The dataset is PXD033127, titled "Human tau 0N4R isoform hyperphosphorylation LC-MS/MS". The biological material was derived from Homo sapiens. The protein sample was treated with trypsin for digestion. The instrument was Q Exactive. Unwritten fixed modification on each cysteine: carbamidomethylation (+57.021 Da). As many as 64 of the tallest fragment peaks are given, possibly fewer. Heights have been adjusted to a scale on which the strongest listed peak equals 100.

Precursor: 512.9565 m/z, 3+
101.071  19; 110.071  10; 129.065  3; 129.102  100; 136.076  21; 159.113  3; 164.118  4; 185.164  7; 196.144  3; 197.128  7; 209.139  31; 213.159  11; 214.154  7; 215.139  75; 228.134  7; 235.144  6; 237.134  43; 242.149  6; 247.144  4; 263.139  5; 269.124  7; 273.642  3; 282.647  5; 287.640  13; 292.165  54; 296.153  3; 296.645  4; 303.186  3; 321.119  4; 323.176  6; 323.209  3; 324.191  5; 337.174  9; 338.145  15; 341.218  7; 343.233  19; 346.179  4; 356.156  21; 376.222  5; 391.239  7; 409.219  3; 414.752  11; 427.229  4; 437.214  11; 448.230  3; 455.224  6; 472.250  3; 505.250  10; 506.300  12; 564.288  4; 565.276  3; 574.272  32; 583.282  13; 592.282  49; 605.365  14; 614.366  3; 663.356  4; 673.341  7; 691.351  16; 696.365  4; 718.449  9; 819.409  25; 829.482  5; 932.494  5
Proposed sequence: HVPGGGSVQIVYKPV [near certain]
Modifications: none
Chemical formula: C71H113N19O19
Monoisotopic mass: 1535.8460 Da
Error: +1.1 ppm
Bonds covered: 10 of 14
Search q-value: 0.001
Species: Homo sapiens
Measured neutral mass: 1535.848 Da
Specificity: one end was not made by the enzyme
Labelled peaks:
215.139 → y2
292.165 → internal YK
592.282 → b7
237.134 → b2
574.272 → b7-H2O
209.139 → a2
819.409 → b9
356.156 → internal PGGGS
136.076 → Imm-Y
101.071 → Imm-Q
343.233 → y3
691.351 → b8
605.365 → y5
287.640 → b7-H2O++
506.300 → y4
213.159 → internal IV
505.250 → b6
110.071 → Imm-H
718.449 → y6
337.174 → b8-H2O++
341.218 → internal VQI
228.134 → internal VQ
185.164 → internal IV-CO
197.128 → y2-H2O
673.341 → b8-H2O
214.154 → internal QI-CO
269.124 → internal PGGG
455.224 → internal PGGGSV
242.149 → internal QI
235.144 → internal VY-CO
932.494 → b10
263.139 → internal VY
376.222 → internal IVY
829.482 → y7-NH3
296.645 → b7++
564.288 → a7
663.356 → a8
346.179 → b8++
448.230 → b5
303.186 → y5++